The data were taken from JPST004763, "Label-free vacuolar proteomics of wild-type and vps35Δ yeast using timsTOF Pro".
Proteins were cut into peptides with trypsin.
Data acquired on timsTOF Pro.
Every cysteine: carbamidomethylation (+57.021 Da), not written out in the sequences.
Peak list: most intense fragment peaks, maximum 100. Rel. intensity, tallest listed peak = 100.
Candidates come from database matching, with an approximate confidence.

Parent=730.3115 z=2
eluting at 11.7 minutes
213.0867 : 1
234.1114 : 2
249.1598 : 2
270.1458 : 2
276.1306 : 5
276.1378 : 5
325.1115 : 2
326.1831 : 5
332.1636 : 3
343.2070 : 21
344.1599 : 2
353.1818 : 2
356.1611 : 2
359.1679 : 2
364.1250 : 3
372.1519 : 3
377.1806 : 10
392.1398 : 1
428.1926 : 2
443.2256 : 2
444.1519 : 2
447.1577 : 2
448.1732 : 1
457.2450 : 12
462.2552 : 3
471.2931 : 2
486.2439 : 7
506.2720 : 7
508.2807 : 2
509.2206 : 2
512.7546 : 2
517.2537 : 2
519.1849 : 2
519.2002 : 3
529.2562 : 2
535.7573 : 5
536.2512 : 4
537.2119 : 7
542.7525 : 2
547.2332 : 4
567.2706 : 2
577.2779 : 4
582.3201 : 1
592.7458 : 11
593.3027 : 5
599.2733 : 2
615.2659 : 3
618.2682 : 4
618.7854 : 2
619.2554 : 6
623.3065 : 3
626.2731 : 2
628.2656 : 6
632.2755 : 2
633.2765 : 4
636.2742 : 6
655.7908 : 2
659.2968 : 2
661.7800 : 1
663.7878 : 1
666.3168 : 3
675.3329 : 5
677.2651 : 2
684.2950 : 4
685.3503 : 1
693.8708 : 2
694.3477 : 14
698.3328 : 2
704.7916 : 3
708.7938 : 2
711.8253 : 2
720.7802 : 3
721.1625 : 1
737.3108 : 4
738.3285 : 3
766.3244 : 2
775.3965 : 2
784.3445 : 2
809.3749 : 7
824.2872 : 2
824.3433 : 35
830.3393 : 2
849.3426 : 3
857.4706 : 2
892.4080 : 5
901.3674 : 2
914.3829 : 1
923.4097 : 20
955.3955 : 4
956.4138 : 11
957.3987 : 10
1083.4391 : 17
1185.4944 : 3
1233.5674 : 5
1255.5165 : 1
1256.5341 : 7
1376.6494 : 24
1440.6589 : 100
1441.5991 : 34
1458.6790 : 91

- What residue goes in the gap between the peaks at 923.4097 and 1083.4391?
  Measured gap 160.0294 versus residue mass 160.0306: a match to cysteine (C) with carbamidomethylation.

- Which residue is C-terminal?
  K = lysine.

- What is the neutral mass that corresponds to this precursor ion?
  M = (m/z − 1.00728) × 2 = 1458.608 Da.

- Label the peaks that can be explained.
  {"y4": 462.2552, "y5 +D": 577.2779, "y6 +C": 737.3108, "y7 +S": 824.3433, "y8 +V": 923.4097, "y9 +C": 1083.4391, "y10^2 +T": 592.7458, "y11 +A": 1255.5165, "y11^2": 628.2656, "b3 +GFA": 276.1378, "b4 +T": 377.1806, "b5 +C": 537.2119, "b6 +V": 636.2742, "y11-H2O^2": 619.2554, "b4-H2O": 359.1679, "b5-H2O": 519.2002, "b6-H2O": 618.2682}

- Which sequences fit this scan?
    GFATCVSCDSEVK (confidence 99%)

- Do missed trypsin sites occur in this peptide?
  There are none.

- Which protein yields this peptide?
  Probable ERAD-associated E3 ubiquitin-protein ligase ASI1 (ASI3, P53983), residues 656 to 668.